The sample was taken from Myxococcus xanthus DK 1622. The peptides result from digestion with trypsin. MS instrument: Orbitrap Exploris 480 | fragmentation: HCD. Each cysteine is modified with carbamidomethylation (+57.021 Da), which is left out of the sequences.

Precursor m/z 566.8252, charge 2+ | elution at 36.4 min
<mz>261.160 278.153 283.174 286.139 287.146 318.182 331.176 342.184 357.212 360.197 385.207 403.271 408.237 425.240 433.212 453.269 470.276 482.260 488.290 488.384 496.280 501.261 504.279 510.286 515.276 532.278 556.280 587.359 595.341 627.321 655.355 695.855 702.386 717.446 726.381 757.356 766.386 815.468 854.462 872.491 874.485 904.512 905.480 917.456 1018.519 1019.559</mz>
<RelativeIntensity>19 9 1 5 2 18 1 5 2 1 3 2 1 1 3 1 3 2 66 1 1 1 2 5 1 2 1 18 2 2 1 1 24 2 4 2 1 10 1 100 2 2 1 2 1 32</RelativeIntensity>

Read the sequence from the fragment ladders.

The precursor ion (m/z 566.8252, charge 2+) has a neutral mass of 1131.636 Da.

y ladder (C-terminus first), start = water + proton (19.018):
y2 278.153: +259.135 = tentatively K + M, order unknown
y4 488.290: +210.137 = tentatively L/I + P, order unknown
y5 587.359: +99.069 = V
y6 702.386: +115.027 = D
y7 815.468: +113.082 = L/I
y8 872.491: +57.023 = G
y9 1019.559: +147.068 = F
Step from the last y ion to MH+: 113.08 = L/I

b-ion ladder, read starting at the N-terminus, from a single proton (1.007):
b2 261.160: +260.153 = tentatively F + L/I, order unknown
b3 318.182: +57.022 = G

Together the steps give LFGLDV(210.137 Da)(259.135 Da), with each open stretch written as its mass. Leu and Ile weigh the same, so both are written L.

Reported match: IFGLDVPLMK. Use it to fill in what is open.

The gap of 210.137 is PL, calculated 210.137.
The gap of 259.135 is MK, calculated 259.135.
Total: 1131.636 Da calculated, 1131.636 Da from the precursor.

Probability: 99%
Identified fragments: 278.153 (y2), 488.290 (y4), 587.359 (y5), 702.386 (y6), 815.468 (y7), 408.237 (y7++), 872.491 (y8), 1019.559 (y9), 510.286 (y9++), 261.160 (b2), 318.182 (b3), 470.276 (y4-H2O), 286.139 (GLD internal), 342.184 (PLM internal), 385.207 (GLDV internal), 425.240 (LDVP internal)